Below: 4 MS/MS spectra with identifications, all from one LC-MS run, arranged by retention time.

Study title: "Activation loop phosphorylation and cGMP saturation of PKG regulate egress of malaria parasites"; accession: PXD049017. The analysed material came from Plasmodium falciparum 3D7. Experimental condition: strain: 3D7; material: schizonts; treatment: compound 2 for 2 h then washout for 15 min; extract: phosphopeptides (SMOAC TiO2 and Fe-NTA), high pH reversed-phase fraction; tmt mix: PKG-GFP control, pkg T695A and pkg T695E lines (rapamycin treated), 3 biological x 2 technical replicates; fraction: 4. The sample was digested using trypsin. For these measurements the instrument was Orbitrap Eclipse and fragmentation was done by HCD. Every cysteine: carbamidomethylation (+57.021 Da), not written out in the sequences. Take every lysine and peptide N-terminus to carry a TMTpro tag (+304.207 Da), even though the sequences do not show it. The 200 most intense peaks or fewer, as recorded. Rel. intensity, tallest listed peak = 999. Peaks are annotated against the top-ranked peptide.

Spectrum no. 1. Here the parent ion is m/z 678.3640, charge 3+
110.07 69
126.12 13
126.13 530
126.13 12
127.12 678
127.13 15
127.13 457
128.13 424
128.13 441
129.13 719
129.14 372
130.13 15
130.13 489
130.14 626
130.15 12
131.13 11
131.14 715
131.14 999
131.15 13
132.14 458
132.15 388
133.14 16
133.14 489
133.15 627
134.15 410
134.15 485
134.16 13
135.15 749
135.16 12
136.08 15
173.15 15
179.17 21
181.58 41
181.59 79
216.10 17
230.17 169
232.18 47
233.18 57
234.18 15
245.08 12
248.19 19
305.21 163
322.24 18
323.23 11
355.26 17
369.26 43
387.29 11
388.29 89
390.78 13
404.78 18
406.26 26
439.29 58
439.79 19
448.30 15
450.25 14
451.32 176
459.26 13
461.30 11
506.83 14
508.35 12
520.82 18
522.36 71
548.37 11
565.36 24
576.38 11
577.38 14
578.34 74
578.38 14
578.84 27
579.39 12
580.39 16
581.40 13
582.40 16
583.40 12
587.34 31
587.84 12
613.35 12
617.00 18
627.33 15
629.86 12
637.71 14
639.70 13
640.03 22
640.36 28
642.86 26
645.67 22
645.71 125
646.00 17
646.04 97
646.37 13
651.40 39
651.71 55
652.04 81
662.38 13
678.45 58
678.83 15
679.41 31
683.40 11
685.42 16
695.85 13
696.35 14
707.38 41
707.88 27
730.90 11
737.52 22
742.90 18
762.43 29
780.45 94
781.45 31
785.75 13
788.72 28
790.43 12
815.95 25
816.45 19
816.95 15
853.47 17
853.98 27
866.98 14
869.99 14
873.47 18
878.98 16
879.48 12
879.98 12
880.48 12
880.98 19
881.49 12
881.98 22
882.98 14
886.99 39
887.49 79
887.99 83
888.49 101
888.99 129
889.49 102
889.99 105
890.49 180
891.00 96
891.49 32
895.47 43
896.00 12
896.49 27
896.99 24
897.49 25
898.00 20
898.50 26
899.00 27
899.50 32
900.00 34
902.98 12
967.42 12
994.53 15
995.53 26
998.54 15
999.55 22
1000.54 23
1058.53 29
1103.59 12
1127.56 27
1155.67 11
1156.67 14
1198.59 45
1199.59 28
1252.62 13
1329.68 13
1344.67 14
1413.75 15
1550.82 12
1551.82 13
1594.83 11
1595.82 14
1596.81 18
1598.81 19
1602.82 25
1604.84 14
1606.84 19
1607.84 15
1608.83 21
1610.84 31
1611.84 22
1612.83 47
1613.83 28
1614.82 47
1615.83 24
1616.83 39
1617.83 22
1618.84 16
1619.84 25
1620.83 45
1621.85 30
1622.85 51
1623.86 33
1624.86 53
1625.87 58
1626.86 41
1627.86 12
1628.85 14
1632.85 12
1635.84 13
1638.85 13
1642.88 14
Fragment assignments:
131.14 → reporter
135.15 → reporter
129.13 → reporter
131.14 → reporter
127.12 → reporter
133.15 → reporter
130.14 → reporter
126.13 → reporter
130.13 → reporter
133.14 → reporter
134.15 → reporter
132.14 → reporter
127.13 → reporter
128.13 → reporter
128.13 → reporter
134.15 → reporter
132.15 → reporter
129.14 → reporter
451.32 → y1
305.21 → cleaved tag
645.71 → precursor-H3PO4^3+
646.04 → precursor-H3PO4^3+ M+1
780.45 → y4
578.34 → b5-H3PO4^2+
522.36 → y2
439.29 → b3-H3PO4^2+
1198.59 → y8-H3PO4
369.26 → b1^2+
895.47 → y5
707.38 → b7-H3PO4^2+
651.40 → y3
781.45 → y4 M+1
762.43 → y4-H2O
1058.53 → y6
1199.59 → y8-H3PO4 M+1
578.84 → b5-H3PO4^2+ M+1
707.88 → b7-H3PO4^2+ M+1
1127.56 → y7-H3PO4
642.86 → b6-H3PO4^2+
737.52 → b1
439.79 → b3-H3PO4^2+ M+1
404.78 → b2^2+
742.90 → b8-H3PO4^2+
520.82 → b4-H3PO4^2+
133.14 → reporter
130.13 → reporter
127.13 → reporter
136.08 → immonium Y
627.33 → b5^2+
1413.75 → b7-H3PO4
1156.67 → b5-H3PO4 M+1
131.15 → reporter
126.12 → reporter
134.16 → reporter
130.15 → reporter
135.16 → reporter
126.13 → reporter
1155.67 → b5-H3PO4
131.13 → reporter
ID: KAS(ph)YDEEAK (0.99)
Monoisotopic mass: 2032.0700 Da | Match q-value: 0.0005 | Protein's organism: Plasmodium falciparum

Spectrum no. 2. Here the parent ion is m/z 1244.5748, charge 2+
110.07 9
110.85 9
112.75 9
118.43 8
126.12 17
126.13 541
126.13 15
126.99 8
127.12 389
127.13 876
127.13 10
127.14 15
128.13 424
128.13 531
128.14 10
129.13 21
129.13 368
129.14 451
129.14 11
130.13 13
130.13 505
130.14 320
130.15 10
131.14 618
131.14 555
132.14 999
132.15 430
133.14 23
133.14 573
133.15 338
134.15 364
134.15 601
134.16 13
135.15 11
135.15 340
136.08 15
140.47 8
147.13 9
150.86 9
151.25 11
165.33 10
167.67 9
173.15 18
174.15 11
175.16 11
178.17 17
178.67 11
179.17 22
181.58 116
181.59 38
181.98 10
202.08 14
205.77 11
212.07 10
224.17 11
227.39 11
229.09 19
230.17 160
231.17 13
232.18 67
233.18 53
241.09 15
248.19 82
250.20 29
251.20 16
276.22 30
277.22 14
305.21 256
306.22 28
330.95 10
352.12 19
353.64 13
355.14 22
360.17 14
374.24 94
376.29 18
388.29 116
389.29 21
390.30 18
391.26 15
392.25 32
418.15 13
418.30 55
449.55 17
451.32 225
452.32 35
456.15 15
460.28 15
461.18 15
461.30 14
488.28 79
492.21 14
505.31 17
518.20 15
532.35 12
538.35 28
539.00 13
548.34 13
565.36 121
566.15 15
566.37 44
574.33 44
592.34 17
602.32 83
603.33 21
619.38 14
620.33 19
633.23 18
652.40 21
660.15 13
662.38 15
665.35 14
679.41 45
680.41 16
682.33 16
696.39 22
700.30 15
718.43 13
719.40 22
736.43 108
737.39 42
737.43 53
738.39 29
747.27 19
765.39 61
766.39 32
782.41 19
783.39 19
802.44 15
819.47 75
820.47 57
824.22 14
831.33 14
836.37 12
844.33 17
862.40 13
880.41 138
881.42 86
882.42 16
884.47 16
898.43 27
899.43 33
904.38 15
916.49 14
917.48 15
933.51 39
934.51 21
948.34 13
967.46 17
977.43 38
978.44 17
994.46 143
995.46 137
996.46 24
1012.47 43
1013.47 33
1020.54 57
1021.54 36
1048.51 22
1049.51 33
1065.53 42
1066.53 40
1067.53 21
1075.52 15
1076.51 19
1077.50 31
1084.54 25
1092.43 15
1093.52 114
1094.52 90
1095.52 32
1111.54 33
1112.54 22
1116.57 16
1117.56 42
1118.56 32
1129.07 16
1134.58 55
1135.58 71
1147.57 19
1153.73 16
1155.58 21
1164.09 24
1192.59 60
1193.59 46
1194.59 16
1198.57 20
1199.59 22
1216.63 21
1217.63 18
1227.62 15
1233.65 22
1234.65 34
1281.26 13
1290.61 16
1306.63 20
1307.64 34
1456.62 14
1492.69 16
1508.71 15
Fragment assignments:
132.14 → reporter
127.13 → reporter
131.14 → reporter
134.15 → reporter
133.14 → reporter
131.14 → reporter
126.13 → reporter
128.13 → reporter
130.13 → reporter
129.14 → reporter
132.15 → reporter
128.13 → reporter
127.12 → reporter
129.13 → reporter
134.15 → reporter
135.15 → reporter
133.15 → reporter
130.14 → reporter
305.21 → cleaved tag
451.32 → y1
994.46 → b6-H3PO4
880.41 → b5-H3PO4
995.46 → b6-H3PO4 M+1
565.36 → y2
1093.52 → b7-H3PO4
736.43 → y4
1094.52 → b7-H3PO4 M+1
881.42 → b5-H3PO4 M+1
602.32 → b3-H3PO4
488.28 → b2-H3PO4
819.47 → y5-CH4SO
1135.58 → y8-CH4SO M+1
765.39 → b4-H3PO4
1192.59 → b8-H3PO4
1020.54 → y7-CH4SO
820.47 → y5-CH4SO M+1
1134.58 → y8-CH4SO
737.43 → y4 M+1
1193.59 → b8-H3PO4 M+1
679.41 → y3
566.37 → y2 M+1
933.51 → y6-CH4SO
1021.54 → y7-CH4SO M+1
452.32 → y1 M+1
1234.65 → y9-CH4SO M+1
766.39 → b4-H3PO4 M+1
1095.52 → b7-H3PO4 M+2
306.22 → cleaved tag M+1
1084.54 → y7
996.46 → b6-H3PO4 M+2
133.14 → reporter
1233.65 → y9-CH4SO
719.40 → y4-NH3
603.33 → b3-H3PO4 M+1
934.51 → y6-CH4SO M+1
129.13 → reporter
1306.63 → b9-H3PO4
1198.57 → y8
126.12 → reporter
1194.59 → b8-H3PO4 M+2
680.41 → y3 M+1
882.42 → b5-H3PO4 M+2
1092.43 → b6
126.13 → reporter
136.08 → immonium Y
662.38 → y3-NH3
127.14 → reporter
700.30 → b3
492.21 → internal YDNV
134.16 → reporter
548.34 → y2-NH3
130.13 → reporter
129.14 → reporter
135.15 → reporter
128.14 → reporter
127.13 → reporter
130.15 → reporter
ID: S(ph)NNYDNVVNSNM(ox)GNNK (0.99)
Monoisotopic mass: 2487.1347 Da | Protein's organism: Plasmodium falciparum

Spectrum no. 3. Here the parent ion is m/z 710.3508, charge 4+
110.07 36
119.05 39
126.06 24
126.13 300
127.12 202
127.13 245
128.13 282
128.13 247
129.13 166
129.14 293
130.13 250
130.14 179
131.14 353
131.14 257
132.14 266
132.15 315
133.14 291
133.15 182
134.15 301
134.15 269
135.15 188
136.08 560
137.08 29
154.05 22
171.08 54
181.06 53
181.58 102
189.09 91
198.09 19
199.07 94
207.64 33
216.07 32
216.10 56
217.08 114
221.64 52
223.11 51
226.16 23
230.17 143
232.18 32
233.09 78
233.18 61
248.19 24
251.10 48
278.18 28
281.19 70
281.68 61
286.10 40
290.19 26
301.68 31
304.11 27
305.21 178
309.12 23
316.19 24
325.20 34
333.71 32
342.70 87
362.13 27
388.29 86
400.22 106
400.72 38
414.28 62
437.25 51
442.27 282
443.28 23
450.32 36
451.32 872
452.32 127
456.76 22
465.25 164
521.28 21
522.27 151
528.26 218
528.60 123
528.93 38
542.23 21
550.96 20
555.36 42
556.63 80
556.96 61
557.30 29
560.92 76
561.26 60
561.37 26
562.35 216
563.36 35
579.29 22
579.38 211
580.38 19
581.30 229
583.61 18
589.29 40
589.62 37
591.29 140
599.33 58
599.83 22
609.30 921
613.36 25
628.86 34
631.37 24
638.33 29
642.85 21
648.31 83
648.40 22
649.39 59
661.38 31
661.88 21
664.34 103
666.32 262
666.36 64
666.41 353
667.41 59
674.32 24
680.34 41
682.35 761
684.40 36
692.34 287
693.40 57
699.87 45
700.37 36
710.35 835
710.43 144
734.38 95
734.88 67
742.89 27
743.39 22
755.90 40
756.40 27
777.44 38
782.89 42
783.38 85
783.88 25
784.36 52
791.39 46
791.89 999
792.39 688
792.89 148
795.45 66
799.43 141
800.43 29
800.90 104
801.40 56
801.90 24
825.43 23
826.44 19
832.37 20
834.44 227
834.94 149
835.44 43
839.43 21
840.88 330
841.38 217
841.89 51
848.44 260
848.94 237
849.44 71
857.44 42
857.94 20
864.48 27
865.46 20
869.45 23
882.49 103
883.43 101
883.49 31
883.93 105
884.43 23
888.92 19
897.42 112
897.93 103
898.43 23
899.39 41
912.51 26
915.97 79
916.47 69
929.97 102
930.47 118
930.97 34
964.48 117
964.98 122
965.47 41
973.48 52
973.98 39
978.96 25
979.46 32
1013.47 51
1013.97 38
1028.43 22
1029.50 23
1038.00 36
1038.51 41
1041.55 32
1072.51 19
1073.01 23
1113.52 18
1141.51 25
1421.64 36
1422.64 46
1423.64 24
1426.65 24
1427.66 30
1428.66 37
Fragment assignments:
791.89 → b11-H3PO4^2+
451.32 → y1
710.35 → precursor^4+
792.39 → b11-H3PO4^2+ M+1
136.08 → immonium Y
131.14 → reporter
666.41 → y3
840.88 → b11^2+
132.15 → reporter
134.15 → reporter
126.13 → reporter
129.14 → reporter
133.14 → reporter
442.27 → b1
128.13 → reporter
134.15 → reporter
132.14 → reporter
848.44 → b12-H3PO4^2+
131.14 → reporter
130.13 → reporter
128.13 → reporter
127.13 → reporter
848.94 → b12-H3PO4^2+ M+1
841.38 → b11^2+ M+1
562.35 → y2-NH3
579.38 → y2
127.12 → reporter
135.15 → reporter
133.15 → reporter
130.14 → reporter
305.21 → cleaved tag
129.13 → reporter
792.89 → b11-H3PO4^2+ M+2
799.43 → b4
452.32 → y1 M+1
930.47 → b13-H3PO4^2+ M+1
217.08 → internal SE
897.42 → b12^2+
400.22 → b4^2+
882.49 → y5
897.93 → b12^2+ M+1
929.97 → b13-H3PO4^2+
734.38 → b10-H3PO4^2+
199.07 → internal SE-H2O
189.09 → internal SE-CO
342.70 → b3^2+
233.09 → internal YS-H2O
560.92 → b11^3+
849.44 → b12-H3PO4^2+ M+2
734.88 → b10-H3PO4^2+ M+1
795.45 → y4
414.28 → a1
281.68 → y2-NH3^2+
561.26 → b11^3+ M+1
667.41 → y3 M+1
649.39 → y3-NH3
599.33 → b7^2+
216.10 → internal SQ
221.64 → b1^2+
973.48 → b14-H3PO4^2+
1013.47 → b14-H2O^2+
223.11 → internal YS-CO
841.89 → b11^2+ M+2
251.10 → internal YS
1422.64 → y9-H2O
699.87 → b9^2+
555.36 → b2
1038.51 → b15-H3PO4^2+ M+1
286.10 → internal SES-H2O
973.98 → b14-H3PO4^2+ M+1
1013.97 → b14-H2O^2+ M+1
400.72 → b4^2+ M+1
777.44 → y4-H2O
684.40 → b3
1038.00 → b15-H3PO4^2+
700.37 → b9^2+ M+1
110.07 → immonium H
563.36 → y2-NH3 M+1
325.20 → y3-NH3^2+
930.97 → b13-H3PO4^2+ M+2
979.46 → b13^2+ M+1
1041.55 → b6
333.71 → y3^2+
883.49 → y5 M+1
137.08 → immonium Y M+1
800.43 → b4 M+1
278.18 → b2^2+
864.48 → y5-H2O
304.11 → internal SES
561.37 → y2-H2O
912.51 → b5
290.19 → y2^2+
978.96 → b13^2+
1423.64 → y9-H2O M+1
898.43 → b12^2+ M+2
226.16 → y1^2+
443.28 → b1 M+1
599.83 → b7^2+ M+1
648.40 → y3-H2O
456.76 → b5^2+
521.28 → b6^2+
642.85 → b8^2+
832.37 → b11-NH3^2+
865.46 → y5-NH3
888.92 → b12-NH3^2+
580.38 → y2 M+1
198.09 → internal SQ-H2O
ID: HLEDLERSNS(ph)DIYSESQK (0.90); else HLEDLERS(ph)NSDIYSESQK (0.05)
Localization is not certain.
Monoisotopic mass: 2837.3730 Da | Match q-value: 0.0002 | Protein's organism: Plasmodium falciparum

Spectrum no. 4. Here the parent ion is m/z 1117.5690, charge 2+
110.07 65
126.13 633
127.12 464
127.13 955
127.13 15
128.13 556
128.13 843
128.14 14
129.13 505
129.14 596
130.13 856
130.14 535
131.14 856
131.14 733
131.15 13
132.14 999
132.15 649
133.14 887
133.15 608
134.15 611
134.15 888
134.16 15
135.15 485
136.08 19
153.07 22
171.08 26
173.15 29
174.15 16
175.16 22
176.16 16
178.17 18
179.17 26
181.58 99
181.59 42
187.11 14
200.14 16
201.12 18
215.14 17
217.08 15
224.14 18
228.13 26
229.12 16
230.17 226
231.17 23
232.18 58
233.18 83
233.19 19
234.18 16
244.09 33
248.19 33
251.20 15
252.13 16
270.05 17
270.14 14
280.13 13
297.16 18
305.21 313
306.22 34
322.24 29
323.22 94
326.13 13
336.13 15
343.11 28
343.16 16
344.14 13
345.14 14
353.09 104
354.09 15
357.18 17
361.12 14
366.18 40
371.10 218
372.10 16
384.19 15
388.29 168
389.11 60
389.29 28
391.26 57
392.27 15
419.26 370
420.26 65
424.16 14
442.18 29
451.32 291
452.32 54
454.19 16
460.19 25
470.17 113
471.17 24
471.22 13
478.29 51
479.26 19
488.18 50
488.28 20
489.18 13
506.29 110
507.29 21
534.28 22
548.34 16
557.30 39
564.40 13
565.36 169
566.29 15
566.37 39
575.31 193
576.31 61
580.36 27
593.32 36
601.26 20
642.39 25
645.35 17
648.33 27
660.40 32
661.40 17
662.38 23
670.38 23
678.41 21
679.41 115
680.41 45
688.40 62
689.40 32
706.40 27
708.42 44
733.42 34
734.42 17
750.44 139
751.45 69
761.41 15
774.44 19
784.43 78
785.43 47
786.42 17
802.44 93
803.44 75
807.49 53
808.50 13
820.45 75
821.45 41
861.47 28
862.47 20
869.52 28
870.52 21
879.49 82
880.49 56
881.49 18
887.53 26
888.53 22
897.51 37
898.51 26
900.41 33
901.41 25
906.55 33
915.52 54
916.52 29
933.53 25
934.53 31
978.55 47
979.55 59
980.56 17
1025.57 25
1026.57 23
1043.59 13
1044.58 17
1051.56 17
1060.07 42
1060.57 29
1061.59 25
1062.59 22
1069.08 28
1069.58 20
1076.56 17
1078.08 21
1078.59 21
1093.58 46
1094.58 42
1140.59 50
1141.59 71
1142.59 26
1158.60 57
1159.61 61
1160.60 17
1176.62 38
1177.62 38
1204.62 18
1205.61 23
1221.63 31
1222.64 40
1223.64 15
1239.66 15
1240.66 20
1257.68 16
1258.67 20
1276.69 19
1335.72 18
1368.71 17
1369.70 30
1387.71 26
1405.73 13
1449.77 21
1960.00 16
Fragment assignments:
132.14 → reporter
127.13 → reporter
134.15 → reporter
133.14 → reporter
130.13 → reporter
131.14 → reporter
128.13 → reporter
131.14 → reporter
132.15 → reporter
126.13 → reporter
134.15 → reporter
133.15 → reporter
129.14 → reporter
128.13 → reporter
130.14 → reporter
129.13 → reporter
135.15 → reporter
127.12 → reporter
419.26 → b1
305.21 → cleaved tag
451.32 → y1
575.31 → b3-H3PO4
565.36 → y2
750.44 → y4
679.41 → y3
506.29 → b2
802.44 → b5-H3PO4
879.49 → y5
803.44 → b5-H3PO4 M+1
751.45 → y4 M+1
420.26 → b1 M+1
688.40 → b4-H3PO4
576.31 → b3-H3PO4 M+1
1159.61 → b8-H3PO4 M+1
391.26 → a1
1158.60 → b8-H3PO4
880.49 → y5 M+1
915.52 → b6-H3PO4
452.32 → y1 M+1
478.29 → a2
978.55 → y6
1093.58 → y7
680.41 → y3 M+1
1094.58 → y7 M+1
1222.64 → y8 M+1
566.37 → y2 M+1
733.42 → y4-NH3
306.22 → cleaved tag M+1
900.41 → b5
689.40 → b4-H3PO4 M+1
1221.63 → y8
916.52 → b6-H3PO4 M+1
861.47 → y5-H2O
901.41 → b5 M+1
662.38 → y3-NH3
1205.61 → y8-NH3 M+1
507.29 → b2 M+1
1258.67 → b9-H3PO4 M+1
488.28 → b2-H2O
862.47 → y5-NH3
1204.62 → y8-NH3
881.49 → y5 M+2
357.18 → internal IQD
1076.56 → y7-NH3
1160.60 → b8-H3PO4 M+2
734.42 → y4-NH3 M+1
343.16 → internal QDV
548.34 → y2-NH3
1257.68 → b9-H3PO4
1223.64 → y8 M+2
134.16 → reporter
127.13 → reporter
392.27 → a1 M+1
128.14 → reporter
326.13 → internal DVE-H2O
131.15 → reporter
344.14 → internal DVE
471.22 → internal NIQD
ID: NSS(ph)LNIQDVEANNK (0.98)
Monoisotopic mass: 2233.1237 Da | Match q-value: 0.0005 | Protein's organism: Plasmodium falciparum